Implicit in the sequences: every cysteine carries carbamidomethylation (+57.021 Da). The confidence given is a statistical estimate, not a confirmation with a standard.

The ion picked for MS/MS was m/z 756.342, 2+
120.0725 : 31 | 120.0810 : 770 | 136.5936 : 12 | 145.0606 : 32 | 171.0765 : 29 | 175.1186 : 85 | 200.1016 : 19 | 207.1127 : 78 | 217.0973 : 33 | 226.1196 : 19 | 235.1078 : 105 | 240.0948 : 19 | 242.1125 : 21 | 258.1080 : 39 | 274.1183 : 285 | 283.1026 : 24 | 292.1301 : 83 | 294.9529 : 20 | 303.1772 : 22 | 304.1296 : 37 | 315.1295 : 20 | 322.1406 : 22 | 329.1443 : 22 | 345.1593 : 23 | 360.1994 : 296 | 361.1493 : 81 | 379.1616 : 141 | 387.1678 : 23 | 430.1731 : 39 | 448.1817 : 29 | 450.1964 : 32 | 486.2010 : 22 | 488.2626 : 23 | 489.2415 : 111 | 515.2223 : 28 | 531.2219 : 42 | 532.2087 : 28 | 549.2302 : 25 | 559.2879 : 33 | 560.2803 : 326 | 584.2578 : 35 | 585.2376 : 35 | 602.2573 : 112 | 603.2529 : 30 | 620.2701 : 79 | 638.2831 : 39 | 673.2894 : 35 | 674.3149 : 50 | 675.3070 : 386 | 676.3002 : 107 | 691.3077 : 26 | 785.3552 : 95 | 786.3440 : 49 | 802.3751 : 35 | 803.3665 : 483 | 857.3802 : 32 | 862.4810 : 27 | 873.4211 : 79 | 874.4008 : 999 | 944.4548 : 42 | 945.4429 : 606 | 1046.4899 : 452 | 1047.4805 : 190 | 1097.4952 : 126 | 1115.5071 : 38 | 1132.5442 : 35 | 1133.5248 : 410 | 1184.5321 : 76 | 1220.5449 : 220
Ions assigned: 175.1186 y(1) +R, 303.1772 y(2) +Q, 360.1994 y(3) +G, 489.2415 y(4) +Q(deam), 560.2803 y(5) +A, 675.3070 y(6) +D, 803.3665 y(7) +Q, 874.4008 y(8) +A, 945.4429 y(9) +A, 1046.4899 y(10) +T, 1133.5248 y(11) +S, 1220.5449 y(12) +S, 145.0606 b(2) +GS, 292.1301 b(3) +F, 379.1616 b(4) +S, 638.2831 b(7) +STA, 785.3552 y(7)-H2O, 786.3440 y(7)-NH3, 857.3802 y(8)-NH3, 1115.5071 y(11)-H2O, 274.1183 b(3)-H2O, 361.1493 b(4)-H2O, 448.1817 b(5)-H2O, 549.2302 b(6)-H2O, 620.2701 b(7)-H2O, 691.3077 b(8)-H2O, 200.1016 int AQ, 207.1127 int SF-CO, 217.0973 int SF-H2O, 235.1078 int SF, 258.1080 int AQ(deam)G, 304.1296 int SFS-H2O, 315.1295 int AQD, 322.1406 int SFS, 120.0810 F immonium
Candidate sequences:
1. GSFSSTAAQDAQ(deam)GQR | 0.99
Modified residues: deamidation on Q12
Formula: C60H94N20O26
Intensity explained: 81%
Bonds covered: 13 of 14

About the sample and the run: Sample species: Homo sapiens. The protease used was trypsin. The fragmentation method was HCD.